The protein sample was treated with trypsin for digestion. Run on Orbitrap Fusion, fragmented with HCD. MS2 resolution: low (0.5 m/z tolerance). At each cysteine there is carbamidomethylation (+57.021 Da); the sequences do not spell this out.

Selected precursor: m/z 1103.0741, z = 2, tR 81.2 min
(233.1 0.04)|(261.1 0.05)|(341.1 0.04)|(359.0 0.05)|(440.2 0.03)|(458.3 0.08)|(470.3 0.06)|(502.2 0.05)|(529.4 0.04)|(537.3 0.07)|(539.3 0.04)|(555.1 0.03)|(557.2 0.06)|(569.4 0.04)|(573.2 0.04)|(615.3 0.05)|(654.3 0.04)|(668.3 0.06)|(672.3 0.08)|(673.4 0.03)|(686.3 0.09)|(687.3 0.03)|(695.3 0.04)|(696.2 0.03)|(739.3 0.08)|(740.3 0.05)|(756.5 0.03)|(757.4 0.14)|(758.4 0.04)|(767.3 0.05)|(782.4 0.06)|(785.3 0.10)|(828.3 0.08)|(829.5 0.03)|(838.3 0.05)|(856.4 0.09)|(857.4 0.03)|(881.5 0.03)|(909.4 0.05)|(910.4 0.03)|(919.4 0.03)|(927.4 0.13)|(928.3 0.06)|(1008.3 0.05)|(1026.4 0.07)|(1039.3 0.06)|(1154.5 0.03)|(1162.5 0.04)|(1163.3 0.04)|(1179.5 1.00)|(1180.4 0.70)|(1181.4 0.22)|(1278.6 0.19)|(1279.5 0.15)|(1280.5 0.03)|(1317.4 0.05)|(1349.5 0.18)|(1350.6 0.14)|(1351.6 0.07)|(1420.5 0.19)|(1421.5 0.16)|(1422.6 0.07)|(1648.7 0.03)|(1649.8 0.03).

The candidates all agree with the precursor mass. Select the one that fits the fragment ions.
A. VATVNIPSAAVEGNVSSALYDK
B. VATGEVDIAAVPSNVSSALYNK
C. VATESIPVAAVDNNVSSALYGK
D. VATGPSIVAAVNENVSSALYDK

Pick B, VATGEVDIAAVPSNVSSALYNK.

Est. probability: 0.99
Annotated peaks:
261.1,y2 +NK
537.3,y4 +LY
695.3,y6 +SA
782.4,y7 +S
881.5,y8 +V
1179.5,y11 +PSN
1278.6,y12 +V
1349.5,y13 +A
1420.5,y14 +A
1648.7,y16 +DI
458.3,b5
557.2,b6 +V
672.3,b7 +D
785.3,b8 +I
856.4,b9 +A
927.4,b10 +A
1026.4,b11 +V
1162.5,y11-NH3
440.2,b5-H2O
539.3,b6-H2O
654.3,b7-H2O
767.3,b8-H2O
838.3,b9-H2O
909.4,b10-H2O
1008.3,b11-H2O
529.4,a6
757.4,a8
828.3,a9
673.4,b7 M+1
857.4,b9 M+1
910.4,b10-H2O M+1
928.3,b10 M+1
1180.4,y11 M+1
1279.5,y12 M+1
1350.6,y13 M+1
1421.5,y14 M+1
1649.8,y16 M+1